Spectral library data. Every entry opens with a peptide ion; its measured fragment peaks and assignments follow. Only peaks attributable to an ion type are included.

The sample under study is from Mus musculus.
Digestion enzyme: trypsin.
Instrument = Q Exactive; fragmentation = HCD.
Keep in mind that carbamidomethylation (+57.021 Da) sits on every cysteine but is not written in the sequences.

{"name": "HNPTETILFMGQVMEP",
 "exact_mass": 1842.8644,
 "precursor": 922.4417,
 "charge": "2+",
 "mz": [186.087, 203.120, 227.102, 231.116, 233.094, 245.111, 252.109, 261.090, 279.115, 285.155, 317.128, 360.159, 416.195, 450.212, 453.738, 464.194, 527.273, 579.249, 662.292, 775.372, 793.383, 906.467, 1035.517, 1053.537, 1184.575, 1241.589, 1369.660, 1468.736],
 "y": [24, 16, 92, 23, 14, 9, 55, 62, 17, 19, 45, 20, 8, 9, 9, 21, 25, 10, 13, 19, 58, 100, 14, 94, 35, 17, 37, 29],
 "ion": ["internal-GQ", "internal-VM-CO", "y2-H2O", "internal-VM", "internal-ME-CO", "y2", "b2", "internal-ME", "internal-FM", "internal-GQV", "internal-MGQ", "internal-VME", "internal-MGQV", "b4", "b8++", "internal-FMGQ", "b9++", "b5", "b6-H2O", "b7-H2O", "b7", "b8", "b9-H2O", "b9", "b10", "b11", "b12", "b13"]}
Match probability: 0.99

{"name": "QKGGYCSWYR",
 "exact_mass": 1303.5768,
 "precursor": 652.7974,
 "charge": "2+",
 "mz": [133.043, 136.075, 159.091, 175.119, 239.150, 240.134, 297.155, 321.156, 338.183, 354.178, 516.257, 517.240, 524.265, 580.261, 588.765, 611.295, 643.791, 771.324, 934.387, 991.414, 1048.432, 1112.459],
 "y": [2, 6, 2, 14, 32, 21, 4, 3, 7, 4, 2, 2, 6, 3, 12, 15, 72, 22, 8, 14, 100, 2],
 "ion": ["C(cam) immonium", "Y immonium", "W immonium", "y1", "b2-H2O", "b2-NH3", "b3-NH3", "y2-NH3", "y2", "b4-NH3", "b5-H2O", "b5-NH3", "y3", "y9-NH3++", "y9++", "y4", "precursor-H2O++", "y5", "y6", "y7", "y8", "b9-H2O"]}
Match probability: 0.99

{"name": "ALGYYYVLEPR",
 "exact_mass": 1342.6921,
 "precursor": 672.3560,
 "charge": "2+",
 "mz": [136.076, 157.134, 171.112, 175.119, 185.128, 193.097, 221.092, 242.150, 255.145, 272.172, 299.139, 327.134, 334.176, 377.218, 383.206, 384.154, 401.215, 405.212, 426.204, 490.199, 505.269, 514.299, 540.282, 547.220, 568.281, 613.367, 776.430, 939.494, 1102.559, 1159.579],
 "y": [48, 69, 3, 5, 34, 19, 4, 33, 10, 74, 12, 11, 6, 23, 2, 11, 14, 6, 4, 2, 2, 31, 6, 3, 3, 46, 90, 100, 15, 88],
 "ion": ["Y immonium", "a2", "internal-LG", "y1", "b2", "internal-GY-CO", "internal-GY", "b3", "y2-NH3", "y2", "internal-YY-CO", "internal-YY", "internal-LGY", "a4", "y3-H2O", "internal-GYY", "y3", "b4", "internal-YYV", "internal-YYY", "internal-YVLE", "y4", "a5", "internal-GYYY", "b5", "y5", "y6", "y7", "y8", "y9"]}
Match probability: 0.99